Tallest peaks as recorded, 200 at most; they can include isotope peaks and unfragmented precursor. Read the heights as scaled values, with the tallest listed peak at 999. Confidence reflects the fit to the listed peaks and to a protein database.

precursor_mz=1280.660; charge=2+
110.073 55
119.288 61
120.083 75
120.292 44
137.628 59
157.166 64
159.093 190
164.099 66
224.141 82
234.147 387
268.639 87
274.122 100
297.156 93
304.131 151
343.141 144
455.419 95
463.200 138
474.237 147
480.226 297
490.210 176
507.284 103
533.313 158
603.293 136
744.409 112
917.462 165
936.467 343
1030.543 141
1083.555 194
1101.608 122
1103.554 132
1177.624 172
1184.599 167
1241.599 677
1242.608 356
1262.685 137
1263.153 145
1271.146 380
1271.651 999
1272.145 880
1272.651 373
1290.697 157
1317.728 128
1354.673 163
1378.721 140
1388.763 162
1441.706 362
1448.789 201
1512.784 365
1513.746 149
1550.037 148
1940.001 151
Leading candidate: FSSWIGGSILASLGTFQQM[+15.9949]WISK
Probability correct: 90%
Alternative assignments: none
Modifications: oxidation on M19
Intensity explained: 68%
Neutral mass: 2559.305 Da
Fragment assignments: immonium F = 120.083; immonium W = 159.093; y2 = 234.147; internal SW = 274.122; b3-H2O = 304.131; internal SSWI = 474.237; b4-H2O = 490.210; y4 = 533.313; b5-H2O = 603.293; y6-CH4SO = 744.409; b9-H2O = 917.462; y7 = 936.467; b10-H2O = 1030.543; y8 = 1083.555; y9 = 1184.599; y10 = 1241.599; y10 13C = 1242.608; p-H2O++ = 1271.651; p-H2O++ 13C = 1272.145; p-H2O++ 13C2 = 1272.651; y11-CH4SO = 1290.697; y11 = 1354.673; y12 = 1441.706; y13 = 1512.784; y18 = 1940.001

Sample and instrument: The sample was sourced from Homo sapiens. Proteolysis: trypsin. The peptide ions were fragmented by HCD.